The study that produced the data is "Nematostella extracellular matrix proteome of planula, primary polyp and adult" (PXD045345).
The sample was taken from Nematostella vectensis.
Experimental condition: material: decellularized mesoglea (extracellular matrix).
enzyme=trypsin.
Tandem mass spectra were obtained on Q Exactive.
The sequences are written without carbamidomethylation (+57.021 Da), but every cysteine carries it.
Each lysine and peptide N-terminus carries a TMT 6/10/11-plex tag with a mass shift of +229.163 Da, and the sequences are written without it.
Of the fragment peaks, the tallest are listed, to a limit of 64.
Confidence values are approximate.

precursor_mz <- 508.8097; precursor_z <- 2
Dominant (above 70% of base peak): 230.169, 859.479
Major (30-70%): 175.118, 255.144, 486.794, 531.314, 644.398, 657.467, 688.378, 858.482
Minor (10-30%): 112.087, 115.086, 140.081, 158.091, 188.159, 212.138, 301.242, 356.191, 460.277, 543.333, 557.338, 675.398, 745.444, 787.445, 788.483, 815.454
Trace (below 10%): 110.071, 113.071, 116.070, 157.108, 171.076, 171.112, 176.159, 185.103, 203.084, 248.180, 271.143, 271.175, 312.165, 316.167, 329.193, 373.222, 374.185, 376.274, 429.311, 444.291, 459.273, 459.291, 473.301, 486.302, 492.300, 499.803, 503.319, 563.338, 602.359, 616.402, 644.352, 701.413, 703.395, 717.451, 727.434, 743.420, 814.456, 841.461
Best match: VMAITPR
Probability: 99%
Chemical formula: C42[13C]4H82N11[15N]O11S; Calculated mass: 1015.6051 Da; Share of listed intensity explained: 49%; Source protein: Dynein heavy chain, cytoplasmic (NEMVEDRAFT_v1g241316, A7RXA1); Residues: 3168-3174; Organism: Nematostella vectensis; Observed mass: 1015.605 Da; Order not shown by the fragments: none
Assigned peaks: 230.169: cleaved tag, 531.314: b3+, 255.144: y2-NH3+, 644.398: b4+, 175.118: y1+, 688.378: y6+, 745.444: b5+, 301.242: a1+, 460.277: b2+, 112.087: immonium R-NH3, 158.091: y1-NH3+, 557.338: y5+, 356.191: y3-NH3+, 499.803: precursor-H2O++, 727.434: b5-H2O+, 503.319: a3+, 616.402: a4+, 486.302: y4+, 717.451: a5+, 157.108: y1-H2O+, 316.167: int(MAI)